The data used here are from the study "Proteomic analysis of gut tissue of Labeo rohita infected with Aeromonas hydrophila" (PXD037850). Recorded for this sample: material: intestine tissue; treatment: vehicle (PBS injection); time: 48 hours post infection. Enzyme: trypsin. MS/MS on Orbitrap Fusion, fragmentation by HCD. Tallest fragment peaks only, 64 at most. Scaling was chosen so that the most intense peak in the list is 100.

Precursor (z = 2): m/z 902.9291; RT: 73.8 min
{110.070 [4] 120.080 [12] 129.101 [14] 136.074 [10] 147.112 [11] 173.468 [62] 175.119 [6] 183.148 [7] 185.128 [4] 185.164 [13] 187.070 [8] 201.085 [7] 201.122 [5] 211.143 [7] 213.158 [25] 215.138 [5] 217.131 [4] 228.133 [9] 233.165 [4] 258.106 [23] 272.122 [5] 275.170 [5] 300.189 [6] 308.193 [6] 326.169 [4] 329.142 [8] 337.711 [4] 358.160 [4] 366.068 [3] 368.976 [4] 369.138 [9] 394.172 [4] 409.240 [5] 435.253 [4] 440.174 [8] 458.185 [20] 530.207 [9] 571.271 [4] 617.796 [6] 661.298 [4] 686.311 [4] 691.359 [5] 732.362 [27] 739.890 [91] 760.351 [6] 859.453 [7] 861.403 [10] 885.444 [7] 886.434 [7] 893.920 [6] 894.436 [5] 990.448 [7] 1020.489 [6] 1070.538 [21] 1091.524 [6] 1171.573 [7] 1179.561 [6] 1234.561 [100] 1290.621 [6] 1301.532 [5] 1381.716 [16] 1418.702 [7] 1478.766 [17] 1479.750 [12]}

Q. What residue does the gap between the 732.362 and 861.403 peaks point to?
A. It works out to 129.041, which fits glutamate (E) (residue mass 129.043).

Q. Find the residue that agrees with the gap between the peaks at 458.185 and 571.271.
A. The match is leucine or isoleucine (L/I): gap 113.086, residue mass 113.084.

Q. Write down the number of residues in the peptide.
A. Residues: 16.

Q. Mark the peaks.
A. 175.119 [y1 +R], 732.362 [y6], 861.403 [y7 +E], 990.448 [y8 +E], 1234.561 [y10 +PF], 617.796 [y10++], 1418.702 [y12 +AI], 201.085 [b2 +EA], 258.106 [b3 +G], 458.185 [b5 +EA], 571.271 [b6 +I], 369.138 [b4-H2O], 440.174 [b5-H2O], 893.920 [parent-H2O++], 329.142 [int(AGEA)], 120.080 [immonium F]

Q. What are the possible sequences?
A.
1. EAGEAIPFEEPPESFR (0.90)

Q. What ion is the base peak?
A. m/z 1234.561 is assigned as y10, that is, the last 10 residues (PFEEPPESFR), charge 1+.

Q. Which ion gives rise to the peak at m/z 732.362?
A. The peak at m/z 732.362 is the ion y6, which here means the last 6 residues (PPESFR), charge 1+.

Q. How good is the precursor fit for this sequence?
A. Taking 902.9230 as the calculated m/z, the error equals +6.7 ppm.